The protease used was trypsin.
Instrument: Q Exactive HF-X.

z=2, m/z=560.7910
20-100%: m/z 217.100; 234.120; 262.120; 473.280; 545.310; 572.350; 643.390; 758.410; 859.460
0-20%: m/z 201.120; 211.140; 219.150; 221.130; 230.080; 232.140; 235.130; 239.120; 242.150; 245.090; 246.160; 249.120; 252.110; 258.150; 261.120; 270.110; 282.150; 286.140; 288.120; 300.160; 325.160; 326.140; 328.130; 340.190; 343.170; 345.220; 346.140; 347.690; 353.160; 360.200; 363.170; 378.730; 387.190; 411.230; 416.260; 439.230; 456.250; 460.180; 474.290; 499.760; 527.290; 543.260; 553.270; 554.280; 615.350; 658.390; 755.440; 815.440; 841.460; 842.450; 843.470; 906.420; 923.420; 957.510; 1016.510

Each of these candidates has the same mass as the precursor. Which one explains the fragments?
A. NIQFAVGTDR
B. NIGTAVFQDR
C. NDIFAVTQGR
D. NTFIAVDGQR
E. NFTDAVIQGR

Answer: E
Matched b and y ions by option: 0 for A, 0 for B, 3 for C, 3 for D and 9 for E.

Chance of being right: 99%
Ion assignments:
y2	232.140
a2	234.120
internal IQ	242.150
b2-NH3	245.090
b2	262.120
internal TDA-H2O	270.110
internal DAV	286.140
internal TDA	288.120
y3-NH3	343.170
b3-NH3	346.140
y3	360.200
b3	363.170
internal TDAV	387.190
y4-NH3	456.250
b4-H2O	460.180
y4	473.280
y5	572.350
y6	643.390
y7	758.410
y8-H2O	841.460
y8-NH3	842.450
y8	859.460